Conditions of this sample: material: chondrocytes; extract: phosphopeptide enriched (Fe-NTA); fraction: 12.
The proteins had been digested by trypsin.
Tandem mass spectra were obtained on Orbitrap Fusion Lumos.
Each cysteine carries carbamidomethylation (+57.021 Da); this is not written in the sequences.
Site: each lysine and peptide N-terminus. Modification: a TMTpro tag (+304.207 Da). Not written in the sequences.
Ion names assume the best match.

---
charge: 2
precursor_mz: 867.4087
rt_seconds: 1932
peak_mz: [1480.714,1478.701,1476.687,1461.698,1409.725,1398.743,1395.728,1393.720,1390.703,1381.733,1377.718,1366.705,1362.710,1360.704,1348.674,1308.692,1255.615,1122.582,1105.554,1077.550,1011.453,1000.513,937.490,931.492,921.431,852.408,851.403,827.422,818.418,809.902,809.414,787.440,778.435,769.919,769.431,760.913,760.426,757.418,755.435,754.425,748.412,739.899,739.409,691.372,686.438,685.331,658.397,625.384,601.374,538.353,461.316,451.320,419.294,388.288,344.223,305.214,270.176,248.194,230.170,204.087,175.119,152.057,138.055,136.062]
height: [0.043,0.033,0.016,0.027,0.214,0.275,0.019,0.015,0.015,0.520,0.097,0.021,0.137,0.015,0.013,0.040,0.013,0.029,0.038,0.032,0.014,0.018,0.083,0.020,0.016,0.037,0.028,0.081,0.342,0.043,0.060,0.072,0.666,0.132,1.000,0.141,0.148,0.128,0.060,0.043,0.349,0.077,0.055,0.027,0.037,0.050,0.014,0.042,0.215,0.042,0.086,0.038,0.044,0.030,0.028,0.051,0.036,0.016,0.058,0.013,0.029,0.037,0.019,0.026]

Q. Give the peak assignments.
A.
ion	m/z
whole tag	305.214
y1	451.320
b1	461.316
y2	538.353
b3-H3PO4	601.374
y3	625.384
b4-H3PO4	658.397
y4	754.425
parent-H3PO4++	818.418
y5	921.431
y7-H3PO4	937.490
b7-H3PO4	1011.453

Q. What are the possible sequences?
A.
* RGT[Phospho]GGS[Phospho]ESSK - 98%

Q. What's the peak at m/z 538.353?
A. The m/z 538.353 peak is y2, meaning the last 2 residues (SK), charge 1+.

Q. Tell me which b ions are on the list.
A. b1.

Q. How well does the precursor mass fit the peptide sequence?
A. From the calculated m/z, 867.4094, an error of -0.9 ppm follows.